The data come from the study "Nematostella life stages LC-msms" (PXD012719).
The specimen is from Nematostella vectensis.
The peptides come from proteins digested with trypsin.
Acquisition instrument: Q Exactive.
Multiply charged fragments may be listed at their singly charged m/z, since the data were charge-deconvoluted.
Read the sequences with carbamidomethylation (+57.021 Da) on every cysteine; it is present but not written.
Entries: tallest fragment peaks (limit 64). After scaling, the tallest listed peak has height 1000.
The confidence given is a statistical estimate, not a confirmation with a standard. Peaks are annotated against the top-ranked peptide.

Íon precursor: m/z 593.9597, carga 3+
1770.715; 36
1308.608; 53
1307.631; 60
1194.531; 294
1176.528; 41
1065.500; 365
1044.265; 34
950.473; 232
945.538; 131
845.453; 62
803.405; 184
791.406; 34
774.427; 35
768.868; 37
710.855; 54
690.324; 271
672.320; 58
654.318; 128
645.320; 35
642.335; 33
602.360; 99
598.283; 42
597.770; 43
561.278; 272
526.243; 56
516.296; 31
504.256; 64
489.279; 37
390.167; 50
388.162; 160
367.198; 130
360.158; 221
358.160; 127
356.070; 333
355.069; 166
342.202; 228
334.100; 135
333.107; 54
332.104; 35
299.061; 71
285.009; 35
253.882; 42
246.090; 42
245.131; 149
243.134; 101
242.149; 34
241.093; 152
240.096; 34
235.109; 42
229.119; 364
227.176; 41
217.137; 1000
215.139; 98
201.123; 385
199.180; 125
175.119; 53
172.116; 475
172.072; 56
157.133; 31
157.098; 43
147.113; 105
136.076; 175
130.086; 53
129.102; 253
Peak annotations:
147.113 → y(1) +K
367.198 → y(3) +GY
504.256 → y(4) +H
561.278 → y(5) +G
690.324 → y(6) +E
803.405 → y(7) +L
950.473 → y(8) +F
1065.500 → y(9) +D
1194.531 → y(10) +E
597.770 → y(10)(2+)
1307.631 → y(11) +L
654.318 → y(11)(2+)
710.855 → y(12)(2+) +L
245.131 → b(2) +ML
360.158 → b(3) +D
129.102 → y(1)-H2O
130.086 → y(1)-NH3
672.320 → y(6)-H2O
1176.528 → y(10)-H2O
645.320 → y(11)-H2O(2+)
217.137 → a(2)
199.180 → internal LL-CO
201.123 → internal LD-CO
215.139 → internal LE-CO
227.176 → internal LL
229.119 → internal LD
243.134 → internal LE
342.202 → internal LDL
358.160 → internal LED
136.076 → immonium Y
Proposed peptide: MLDLLEDFLEGHGYK, firm, 99%
Modified residues: none
Calculated mass: 1778.8549 Da
Error: +1.3 ppm
Share of listed intensity explained: 67%
Bond coverage: 12 of 14
Protein's organism: Nematostella vectensis